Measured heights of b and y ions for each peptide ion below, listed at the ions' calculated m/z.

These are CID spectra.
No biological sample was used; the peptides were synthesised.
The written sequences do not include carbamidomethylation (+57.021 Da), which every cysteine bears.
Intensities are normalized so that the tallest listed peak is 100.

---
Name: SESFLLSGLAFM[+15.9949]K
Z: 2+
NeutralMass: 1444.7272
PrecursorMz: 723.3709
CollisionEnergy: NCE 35
peaks:
- m_z: 217.082
  rel_int: 3
  annotation: "b2"
- m_z: 294.148
  rel_int: 6
  annotation: "y2"
- m_z: 304.114
  rel_int: 7
  annotation: "b3"
- m_z: 341.683
  rel_int: 2
  annotation: "y6^2+"
- m_z: 441.217
  rel_int: 19
  annotation: "y3"
- m_z: 451.182
  rel_int: 9
  annotation: "b4"
- m_z: 498.283
  rel_int: 3
  annotation: "y9^2+"
- m_z: 512.254
  rel_int: 30
  annotation: "y4"
- m_z: 564.266
  rel_int: 18
  annotation: "b5"
- m_z: 571.818
  rel_int: 4
  annotation: "y10^2+"
- m_z: 615.334
  rel_int: 14
  annotation: "y11^2+"
- m_z: 625.338
  rel_int: 7
  annotation: "y5"
- m_z: 677.350
  rel_int: 27
  annotation: "b6"
- m_z: 679.855
  rel_int: 20
  annotation: "y12^2+"
- m_z: 682.359
  rel_int: 48
  annotation: "y6"
- m_z: 764.383
  rel_int: 13
  annotation: "b7"
- m_z: 769.391
  rel_int: 100
  annotation: "y7"
- m_z: 821.404
  rel_int: 4
  annotation: "b8"
- m_z: 882.475
  rel_int: 80
  annotation: "y8"
- m_z: 934.488
  rel_int: 13
  annotation: "b9"
- m_z: 995.559
  rel_int: 61
  annotation: "y9"
- m_z: 1005.525
  rel_int: 11
  annotation: "b10"
- m_z: 1142.628
  rel_int: 7
  annotation: "y10"
- m_z: 1152.594
  rel_int: 6
  annotation: "b11"
- m_z: 1229.660
  rel_int: 11
  annotation: "y11"
- m_z: 1299.629
  rel_int: 7
  annotation: "b12"

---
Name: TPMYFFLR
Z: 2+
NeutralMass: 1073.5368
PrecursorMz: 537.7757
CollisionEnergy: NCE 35
peaks:
- m_z: 175.119
  rel_int: 4
  annotation: "y1"
- m_z: 199.108
  rel_int: 8
  annotation: "b2"
- m_z: 288.203
  rel_int: 5
  annotation: "y2"
- m_z: 330.148
  rel_int: 7
  annotation: "b3"
- m_z: 373.205
  rel_int: 3
  annotation: "y5^2+"
- m_z: 435.271
  rel_int: 18
  annotation: "y3"
- m_z: 438.725
  rel_int: 13
  annotation: "y6^2+"
- m_z: 487.252
  rel_int: 100
  annotation: "y7^2+"
- m_z: 493.212
  rel_int: 21
  annotation: "b4"
- m_z: 582.340
  rel_int: 57
  annotation: "y4"
- m_z: 640.280
  rel_int: 13
  annotation: "b5"
- m_z: 745.403
  rel_int: 53
  annotation: "y5"
- m_z: 787.348
  rel_int: 2
  annotation: "b6"
- m_z: 876.444
  rel_int: 38
  annotation: "y6"
- m_z: 900.432
  rel_int: 2
  annotation: "b7"
- m_z: 973.496
  rel_int: 3
  annotation: "y7"

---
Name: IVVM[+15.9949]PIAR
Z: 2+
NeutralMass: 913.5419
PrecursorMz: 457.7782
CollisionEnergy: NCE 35
peaks:
- m_z: 175.119
  rel_int: 4
  annotation: "y1"
- m_z: 213.160
  rel_int: 29
  annotation: "b2"
- m_z: 246.156
  rel_int: 2
  annotation: "y2"
- m_z: 302.168
  rel_int: 2
  annotation: "y5^2+"
- m_z: 312.228
  rel_int: 10
  annotation: "b3"
- m_z: 351.702
  rel_int: 100
  annotation: "y6^2+"
- m_z: 401.236
  rel_int: 9
  annotation: "y7^2+"
- m_z: 556.316
  rel_int: 2
  annotation: "b5"
- m_z: 603.328
  rel_int: 30
  annotation: "y5"
- m_z: 669.400
  rel_int: 1
  annotation: "b6"
- m_z: 702.397
  rel_int: 96
  annotation: "y6"
- m_z: 740.438
  rel_int: 1
  annotation: "b7"
- m_z: 801.465
  rel_int: 4
  annotation: "y7"

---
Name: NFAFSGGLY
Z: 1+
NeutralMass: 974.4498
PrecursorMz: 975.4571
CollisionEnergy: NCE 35
peaks:
- m_z: 333.156
  rel_int: 7
  annotation: "b3"
- m_z: 480.224
  rel_int: 4
  annotation: "b4"
- m_z: 496.240
  rel_int: 8
  annotation: "y5"
- m_z: 567.256
  rel_int: 11
  annotation: "b5"
- m_z: 624.278
  rel_int: 5
  annotation: "b6"
- m_z: 643.309
  rel_int: 47
  annotation: "y6"
- m_z: 681.299
  rel_int: 14
  annotation: "b7"
- m_z: 714.346
  rel_int: 30
  annotation: "y7"
- m_z: 794.383
  rel_int: 100
  annotation: "b8"
- m_z: 861.414
  rel_int: 5
  annotation: "y8"

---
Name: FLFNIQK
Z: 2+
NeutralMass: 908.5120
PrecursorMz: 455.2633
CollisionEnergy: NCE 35
peaks:
- m_z: 147.113
  rel_int: 2
  annotation: "y1"
- m_z: 261.160
  rel_int: 28
  annotation: "b2"
- m_z: 275.171
  rel_int: 1
  annotation: "y2"
- m_z: 388.255
  rel_int: 1
  annotation: "y3"
- m_z: 408.228
  rel_int: 2
  annotation: "b3"
- m_z: 502.298
  rel_int: 7
  annotation: "y4"
- m_z: 635.355
  rel_int: 2
  annotation: "b5"
- m_z: 649.367
  rel_int: 100
  annotation: "y5"
- m_z: 762.451
  rel_int: 4
  annotation: "y6"
- m_z: 763.414
  rel_int: 7
  annotation: "b6"

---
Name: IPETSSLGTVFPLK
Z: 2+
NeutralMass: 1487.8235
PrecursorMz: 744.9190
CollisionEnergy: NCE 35
peaks:
- m_z: 340.187
  rel_int: 3
  annotation: "b3"
- m_z: 357.250
  rel_int: 14
  annotation: "y3"
- m_z: 441.234
  rel_int: 2
  annotation: "b4"
- m_z: 504.318
  rel_int: 14
  annotation: "y4"
- m_z: 528.266
  rel_int: 2
  annotation: "b5"
- m_z: 603.386
  rel_int: 4
  annotation: "y5"
- m_z: 615.298
  rel_int: 6
  annotation: "b6"
- m_z: 639.851
  rel_int: 1
  annotation: "y12^2+"
- m_z: 688.377
  rel_int: 100
  annotation: "y13^2+"
- m_z: 704.434
  rel_int: 5
  annotation: "y6"
- m_z: 728.383
  rel_int: 4
  annotation: "b7"
- m_z: 761.456
  rel_int: 27
  annotation: "y7"
- m_z: 785.404
  rel_int: 1
  annotation: "b8"
- m_z: 874.540
  rel_int: 11
  annotation: "y8"
- m_z: 886.452
  rel_int: 1
  annotation: "b9"
- m_z: 961.572
  rel_int: 13
  annotation: "y9"
- m_z: 985.520
  rel_int: 5
  annotation: "b10"
- m_z: 1048.604
  rel_int: 15
  annotation: "y10"
- m_z: 1132.589
  rel_int: 8
  annotation: "b11"
- m_z: 1149.651
  rel_int: 20
  annotation: "y11"
- m_z: 1278.694
  rel_int: 14
  annotation: "y12"
- m_z: 1342.725
  rel_int: 2
  annotation: "b13"
- m_z: 1375.747
  rel_int: 3
  annotation: "y13"

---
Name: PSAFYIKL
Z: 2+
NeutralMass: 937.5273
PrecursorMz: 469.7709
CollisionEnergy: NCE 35
peaks:
- m_z: 185.092
  rel_int: 22
  annotation: "b2"
- m_z: 256.129
  rel_int: 15
  annotation: "b3"
- m_z: 260.197
  rel_int: 43
  annotation: "y2"
- m_z: 342.210
  rel_int: 1
  annotation: "y5^2+"
- m_z: 373.281
  rel_int: 18
  annotation: "y3"
- m_z: 377.729
  rel_int: 1
  annotation: "y6^2+"
- m_z: 403.198
  rel_int: 18
  annotation: "b4"
- m_z: 404.224
  rel_int: 20
  annotation: "b7^2+"
- m_z: 536.344
  rel_int: 29
  annotation: "y4"
- m_z: 566.261
  rel_int: 50
  annotation: "b5"
- m_z: 679.345
  rel_int: 100
  annotation: "b6"
- m_z: 683.413
  rel_int: 36
  annotation: "y5"
- m_z: 754.450
  rel_int: 68
  annotation: "y6"
- m_z: 807.440
  rel_int: 22
  annotation: "b7"
- m_z: 841.482
  rel_int: 56
  annotation: "y7"

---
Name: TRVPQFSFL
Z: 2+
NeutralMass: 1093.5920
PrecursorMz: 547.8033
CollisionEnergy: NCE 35
peaks:
- m_z: 258.156
  rel_int: 8
  annotation: "b2"
- m_z: 279.170
  rel_int: 17
  annotation: "y2"
- m_z: 357.224
  rel_int: 17
  annotation: "b3"
- m_z: 365.206
  rel_int: 1
  annotation: "b6^2+"
- m_z: 366.202
  rel_int: 7
  annotation: "y3"
- m_z: 408.722
  rel_int: 5
  annotation: "b7^2+"
- m_z: 454.277
  rel_int: 1
  annotation: "b4"
- m_z: 482.256
  rel_int: 100
  annotation: "b8^2+"
- m_z: 513.271
  rel_int: 12
  annotation: "y4"
- m_z: 582.336
  rel_int: 17
  annotation: "b5"
- m_z: 729.404
  rel_int: 24
  annotation: "b6"
- m_z: 738.382
  rel_int: 18
  annotation: "y6"
- m_z: 816.436
  rel_int: 25
  annotation: "b7"
- m_z: 837.451
  rel_int: 11
  annotation: "y7"
- m_z: 963.505
  rel_int: 13
  annotation: "b8"

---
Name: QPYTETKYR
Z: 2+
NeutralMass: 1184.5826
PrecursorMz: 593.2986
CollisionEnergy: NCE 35
peaks:
- m_z: 338.182
  rel_int: 25
  annotation: "y2"
- m_z: 480.743
  rel_int: 100
  annotation: "y7^2+"
- m_z: 529.269
  rel_int: 100
  annotation: "y8^2+"
- m_z: 567.325
  rel_int: 50
  annotation: "y4"
- m_z: 960.479
  rel_int: 50
  annotation: "y7"
- m_z: 1057.531
  rel_int: 25
  annotation: "y8"

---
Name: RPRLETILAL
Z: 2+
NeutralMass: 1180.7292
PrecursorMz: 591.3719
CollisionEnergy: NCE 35
peaks:
- m_z: 203.139
  rel_int: 6
  annotation: "y2"
- m_z: 254.161
  rel_int: 11
  annotation: "b2"
- m_z: 316.223
  rel_int: 2
  annotation: "y3"
- m_z: 326.698
  rel_int: 15
  annotation: "b5^2+"
- m_z: 377.222
  rel_int: 12
  annotation: "b6^2+"
- m_z: 410.262
  rel_int: 3
  annotation: "b3"
- m_z: 429.307
  rel_int: 2
  annotation: "y4"
- m_z: 433.764
  rel_int: 35
  annotation: "b7^2+"
- m_z: 490.306
  rel_int: 100
  annotation: "b8^2+"
- m_z: 513.321
  rel_int: 2
  annotation: "y9^2+"
- m_z: 523.346
  rel_int: 5
  annotation: "b4"
- m_z: 525.825
  rel_int: 99
  annotation: "b9^2+"
- m_z: 530.355
  rel_int: 3
  annotation: "y5"
- m_z: 652.389
  rel_int: 5
  annotation: "b5"
- m_z: 772.482
  rel_int: 1
  annotation: "y7"
- m_z: 866.521
  rel_int: 6
  annotation: "b7"
- m_z: 928.583
  rel_int: 13
  annotation: "y8"
- m_z: 979.605
  rel_int: 4
  annotation: "b8"
- m_z: 1025.635
  rel_int: 12
  annotation: "y9"
- m_z: 1050.642
  rel_int: 3
  annotation: "b9"

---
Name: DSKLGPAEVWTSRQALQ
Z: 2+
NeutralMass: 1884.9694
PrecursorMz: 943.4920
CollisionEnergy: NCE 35
peaks:
- m_z: 331.198
  rel_int: 2
  annotation: "y3"
- m_z: 444.245
  rel_int: 7
  annotation: "b4"
- m_z: 459.256
  rel_int: 1
  annotation: "y4"
- m_z: 501.267
  rel_int: 3
  annotation: "b5"
- m_z: 598.320
  rel_int: 1
  annotation: "b6"
- m_z: 615.357
  rel_int: 3
  annotation: "y5"
- m_z: 669.357
  rel_int: 3
  annotation: "b7"
- m_z: 693.362
  rel_int: 3
  annotation: "y12^2+"
- m_z: 702.389
  rel_int: 6
  annotation: "y6"
- m_z: 714.367
  rel_int: 2
  annotation: "b13^2+"
- m_z: 721.873
  rel_int: 2
  annotation: "y13^2+"
- m_z: 778.397
  rel_int: 6
  annotation: "b14^2+"
- m_z: 798.399
  rel_int: 8
  annotation: "b8"
- m_z: 803.437
  rel_int: 14
  annotation: "y7"
- m_z: 813.915
  rel_int: 14
  annotation: "b15^2+"
- m_z: 842.462
  rel_int: 17
  annotation: "y15^2+"
- m_z: 870.457
  rel_int: 47
  annotation: "b16^2+"
- m_z: 885.979
  rel_int: 100
  annotation: "y16^2+"
- m_z: 897.468
  rel_int: 8
  annotation: "b9"
- m_z: 989.516
  rel_int: 21
  annotation: "y8"
- m_z: 1083.547
  rel_int: 4
  annotation: "b10"
- m_z: 1088.585
  rel_int: 14
  annotation: "y9"
- m_z: 1184.595
  rel_int: 3
  annotation: "b11"
- m_z: 1217.627
  rel_int: 6
  annotation: "y10"
- m_z: 1271.627
  rel_int: 2
  annotation: "b12"
- m_z: 1288.664
  rel_int: 2
  annotation: "y11"
- m_z: 1385.717
  rel_int: 17
  annotation: "y12"
- m_z: 1427.728
  rel_int: 3
  annotation: "b13"
- m_z: 1442.739
  rel_int: 28
  annotation: "y13"
- m_z: 1555.823
  rel_int: 8
  annotation: "y14"

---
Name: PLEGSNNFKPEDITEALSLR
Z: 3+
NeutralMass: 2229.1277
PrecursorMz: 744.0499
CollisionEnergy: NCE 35
peaks:
- m_z: 211.144
  rel_int: 1
  annotation: "b2"
- m_z: 340.187
  rel_int: 6
  annotation: "b3"
- m_z: 375.235
  rel_int: 6
  annotation: "y3"
- m_z: 397.208
  rel_int: 1
  annotation: "b4"
- m_z: 484.240
  rel_int: 2
  annotation: "b5"
- m_z: 488.319
  rel_int: 7
  annotation: "y4"
- m_z: 559.356
  rel_int: 12
  annotation: "y5"
- m_z: 598.283
  rel_int: 3
  annotation: "b6"
- m_z: 607.296
  rel_int: 3
  annotation: "b11^2+"
- m_z: 622.330
  rel_int: 23
  annotation: "y11^2+"
- m_z: 664.810
  rel_int: 12
  annotation: "b12^2+"
- m_z: 686.378
  rel_int: 11
  annotation: "y12^2+"
- m_z: 688.399
  rel_int: 12
  annotation: "y6"
- m_z: 712.326
  rel_int: 6
  annotation: "b7"
- m_z: 721.352
  rel_int: 4
  annotation: "b13^2+"
- m_z: 771.875
  rel_int: 6
  annotation: "b14^2+"
- m_z: 789.446
  rel_int: 19
  annotation: "y7"
- m_z: 816.933
  rel_int: 2
  annotation: "y14^2+"
- m_z: 836.397
  rel_int: 2
  annotation: "b15^2+"
- m_z: 859.394
  rel_int: 7
  annotation: "b8"
- m_z: 871.915
  rel_int: 3
  annotation: "b16^2+"
- m_z: 873.955
  rel_int: 7
  annotation: "y15^2+"
- m_z: 902.531
  rel_int: 11
  annotation: "y8"
- m_z: 917.471
  rel_int: 7
  annotation: "y16^2+"
- m_z: 928.457
  rel_int: 3
  annotation: "b17^2+"
- m_z: 945.981
  rel_int: 39
  annotation: "y17^2+"
- m_z: 987.489
  rel_int: 12
  annotation: "b9"
- m_z: 1010.503
  rel_int: 100
  annotation: "y18^2+"
- m_z: 1017.557
  rel_int: 7
  annotation: "y9"
- m_z: 1067.045
  rel_int: 20
  annotation: "y19^2+"
- m_z: 1146.600
  rel_int: 2
  annotation: "y10"
- m_z: 1243.653
  rel_int: 23
  annotation: "y11"
- m_z: 1371.748
  rel_int: 1
  annotation: "y12"